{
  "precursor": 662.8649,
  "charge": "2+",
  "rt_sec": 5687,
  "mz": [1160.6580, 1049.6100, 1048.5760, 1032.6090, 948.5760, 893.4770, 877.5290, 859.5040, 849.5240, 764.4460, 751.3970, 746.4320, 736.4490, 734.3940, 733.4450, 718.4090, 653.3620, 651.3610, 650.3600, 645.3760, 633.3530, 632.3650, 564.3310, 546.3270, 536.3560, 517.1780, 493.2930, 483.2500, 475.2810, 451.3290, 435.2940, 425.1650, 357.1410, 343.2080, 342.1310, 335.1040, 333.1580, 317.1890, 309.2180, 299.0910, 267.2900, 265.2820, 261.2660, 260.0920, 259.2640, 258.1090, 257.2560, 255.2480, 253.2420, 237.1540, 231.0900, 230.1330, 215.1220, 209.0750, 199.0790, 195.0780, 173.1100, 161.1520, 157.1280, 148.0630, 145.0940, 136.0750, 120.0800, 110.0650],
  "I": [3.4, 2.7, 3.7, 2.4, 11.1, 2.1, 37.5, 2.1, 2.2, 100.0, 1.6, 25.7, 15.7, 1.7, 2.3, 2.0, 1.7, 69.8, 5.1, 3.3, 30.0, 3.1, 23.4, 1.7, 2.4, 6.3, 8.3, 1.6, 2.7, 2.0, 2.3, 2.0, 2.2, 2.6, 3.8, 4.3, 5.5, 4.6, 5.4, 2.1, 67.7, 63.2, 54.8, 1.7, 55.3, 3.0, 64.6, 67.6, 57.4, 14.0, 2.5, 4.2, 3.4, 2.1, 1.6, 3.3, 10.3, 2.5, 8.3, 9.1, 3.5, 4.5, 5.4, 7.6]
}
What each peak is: 493.2930 -> b2+ +(+304.21)-ST, 564.3310 -> b3+ +A, 651.3610 -> b4+ +S, 764.4460 -> b5+ +L, 877.5290 -> b6+ +L, 948.5760 -> b7+ +A, 1049.6100 -> b8+ +T, 258.1090 -> y2-H2O+, 475.2810 -> b2-H2O+, 633.3530 -> b4-H2O+, 746.4320 -> b5-H2O+, 736.4490 -> a5+
Ranked matches:
1. (+304.21)-STASLLATQE [firm, 99%]
PTMs: a TMTpro tag on the N-terminus
Chemical formula: C50[13C]7H98N12[15N]2O21
Matched intensity: 35%
Backbone bonds with an ion: 7 of 9
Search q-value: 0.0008

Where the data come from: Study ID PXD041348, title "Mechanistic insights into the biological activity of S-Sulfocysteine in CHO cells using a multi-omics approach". Species of origin: Cricetulus griseus. Digestion: trypsin. Which instrument? timsTOF Pro.